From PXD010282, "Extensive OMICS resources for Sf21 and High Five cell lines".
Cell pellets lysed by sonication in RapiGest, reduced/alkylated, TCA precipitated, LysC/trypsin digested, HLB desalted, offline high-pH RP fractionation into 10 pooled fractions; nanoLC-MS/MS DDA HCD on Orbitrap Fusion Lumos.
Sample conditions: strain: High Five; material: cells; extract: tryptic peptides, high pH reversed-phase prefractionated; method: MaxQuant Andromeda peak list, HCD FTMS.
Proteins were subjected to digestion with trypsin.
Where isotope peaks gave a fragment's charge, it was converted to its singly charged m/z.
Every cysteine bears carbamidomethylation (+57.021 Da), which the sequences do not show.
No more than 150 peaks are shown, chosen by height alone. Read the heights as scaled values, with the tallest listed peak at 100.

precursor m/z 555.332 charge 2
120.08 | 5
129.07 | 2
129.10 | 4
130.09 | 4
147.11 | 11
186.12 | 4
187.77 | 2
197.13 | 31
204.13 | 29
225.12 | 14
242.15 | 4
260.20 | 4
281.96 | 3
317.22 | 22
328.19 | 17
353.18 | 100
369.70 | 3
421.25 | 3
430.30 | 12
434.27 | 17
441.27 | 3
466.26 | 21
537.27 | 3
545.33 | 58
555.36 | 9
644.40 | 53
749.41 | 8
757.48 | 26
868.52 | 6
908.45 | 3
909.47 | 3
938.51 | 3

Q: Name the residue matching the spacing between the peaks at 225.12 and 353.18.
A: The separation is 128.06, consistent with glutamine (Q) at residue mass 128.06.

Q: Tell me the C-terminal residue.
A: Lysine [K].

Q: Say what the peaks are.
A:
y(1) +K: 147.11
y(2) +G: 204.13
y(3) +I: 317.22
y(4) +I: 430.30
y(5) +D: 545.33
y(6) +V: 644.40
y(7) +L: 757.48
b(2) +(pyro)-QI: 225.12
b(3) +Q: 353.18
b(4) +L: 466.26
y(1)-H2O: 129.10
y(1)-NH3: 130.09
y(2)-H2O: 186.12
y(8)-NH3: 868.52
y(8)-H2O++: 434.27
a(2): 197.13
IQ internal: 242.15
LVD internal: 328.19
LVDI internal: 441.27

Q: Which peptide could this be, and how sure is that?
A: (pyro)-QIQLVDIIGK
Conf.: high

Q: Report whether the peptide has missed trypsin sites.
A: No.